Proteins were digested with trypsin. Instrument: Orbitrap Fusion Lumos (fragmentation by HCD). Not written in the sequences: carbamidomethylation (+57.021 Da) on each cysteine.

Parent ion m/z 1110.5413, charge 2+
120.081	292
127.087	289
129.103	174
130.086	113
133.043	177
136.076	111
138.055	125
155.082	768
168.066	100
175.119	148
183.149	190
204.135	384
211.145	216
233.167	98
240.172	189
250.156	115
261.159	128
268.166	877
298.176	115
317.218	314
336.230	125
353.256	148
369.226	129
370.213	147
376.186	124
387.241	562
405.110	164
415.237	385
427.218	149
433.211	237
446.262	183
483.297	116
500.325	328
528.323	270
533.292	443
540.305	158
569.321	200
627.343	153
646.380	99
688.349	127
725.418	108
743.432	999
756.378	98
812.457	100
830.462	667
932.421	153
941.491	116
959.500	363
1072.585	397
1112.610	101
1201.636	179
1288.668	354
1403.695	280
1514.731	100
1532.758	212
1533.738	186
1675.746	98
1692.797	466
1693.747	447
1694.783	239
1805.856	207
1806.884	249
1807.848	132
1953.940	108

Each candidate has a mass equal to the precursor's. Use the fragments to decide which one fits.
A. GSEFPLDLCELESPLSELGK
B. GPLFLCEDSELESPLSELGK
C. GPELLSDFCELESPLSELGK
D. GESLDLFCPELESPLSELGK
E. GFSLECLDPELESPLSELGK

The answer is GPLFLCEDSELESPLSELGK, option B. Per candidate, the matched b and y ions number 10 for A, 19 for B, 11 for C, 10 for D and 10 for E.

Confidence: almost certain, 99%
Labelled peaks: imm F at 120.081, a2 at 127.087, y1-H2O at 129.103, y1-NH3 at 130.086, imm C(cam) at 133.043, b2 at 155.082, PL-CO internal at 183.149, y2 at 204.135, PL internal at 211.145, LF-CO internal at 233.167, a3 at 240.172, b3-H2O at 250.156, LF internal at 261.159, b3 at 268.166, SPL internal at 298.176, y3 at 317.218, a4 at 387.241, CED internal at 405.110, b4 at 415.237, LESP internal at 427.218, y4 at 446.262, a5 at 500.325, b5 at 528.323, y5 at 533.292, PLSEL internal at 540.305, y6 at 646.380, b6 at 688.349, y7-H2O at 725.418, y7 at 743.432, y8-H2O at 812.457, y8 at 830.462, b8 at 932.421, y9-H2O at 941.491, y9 at 959.500, y10 at 1072.585, y11 at 1201.636, y12 at 1288.668, y13 at 1403.695, y14-H2O at 1514.731, y15-NH3 at 1675.746, y16 at 1805.856